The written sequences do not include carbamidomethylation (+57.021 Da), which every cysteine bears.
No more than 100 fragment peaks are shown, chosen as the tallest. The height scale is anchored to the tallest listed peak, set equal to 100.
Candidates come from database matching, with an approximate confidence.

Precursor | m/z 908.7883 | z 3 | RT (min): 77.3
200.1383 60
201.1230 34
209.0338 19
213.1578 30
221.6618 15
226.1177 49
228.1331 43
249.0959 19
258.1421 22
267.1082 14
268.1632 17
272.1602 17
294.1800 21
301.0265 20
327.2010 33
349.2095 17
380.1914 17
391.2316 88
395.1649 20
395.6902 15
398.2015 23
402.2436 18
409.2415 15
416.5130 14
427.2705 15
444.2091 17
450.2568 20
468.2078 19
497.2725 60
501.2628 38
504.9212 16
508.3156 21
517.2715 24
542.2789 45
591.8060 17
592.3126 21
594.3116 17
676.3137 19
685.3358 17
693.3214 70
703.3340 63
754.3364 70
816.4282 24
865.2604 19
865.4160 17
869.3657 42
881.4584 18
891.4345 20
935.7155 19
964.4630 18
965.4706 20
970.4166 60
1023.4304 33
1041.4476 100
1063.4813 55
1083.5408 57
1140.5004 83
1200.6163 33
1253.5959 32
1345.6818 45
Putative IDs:
* TAVPGAPDSPAPPLTVIVATDCGSTTTK - high, 90%
PTMs: only the fixed ones; Chemical formula: C117H194N30O42S; Calculated monoisotopic mass: 2723.3688 Da; Explained intensity: 37%; Bonds covered: 12 of 27; From protein: Methylaspartate mutase (NITMOv2_3302, A0A0K2GFF6); Position in protein: 2-29; Taxon: Nitrospira moscoviensis; Order not shown by the fragments: T1-V3, P4-A6, P7-A11, P12-V16, G23-S24, T26-K28
Peak assignments: 226.12 -> int. PGA, 268.16 -> int. AVP, 272.16 -> b(3), 349.21 -> y(3), 409.24 -> int. PPLT, 450.26 -> y(4), 468.21 -> int. PDSPA, 497.27 -> b(6), 508.32 -> int. PPLTV, 594.31 -> y(6), 754.34 -> y(7), 869.37 -> y(8), 964.46 -> b(11), 965.47 -> b(11) 13C, 970.42 -> y(9), 1023.43 -> y(10)-H2O, 1041.45 -> y(10), 1140.50 -> y(11), 1253.60 -> y(12)
Probably co-isolated: NLVSGIGQSCFGGANAQSCLGEDNLR, 3+, precursor 908.75. Ions: 228.13 -> b(2), 327.20 -> b(3), 402.24 -> y(3), 517.27 -> y(4), 703.33 -> y(6), 1063.48 -> y(9)

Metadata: Species: Nitrospira moscoviensis. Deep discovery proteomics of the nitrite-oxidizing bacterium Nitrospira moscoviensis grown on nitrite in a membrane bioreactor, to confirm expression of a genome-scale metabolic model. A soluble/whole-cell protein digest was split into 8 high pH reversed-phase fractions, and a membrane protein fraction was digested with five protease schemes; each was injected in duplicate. The proteins had been digested by trypsin. These spectra were measured on Q Exactive.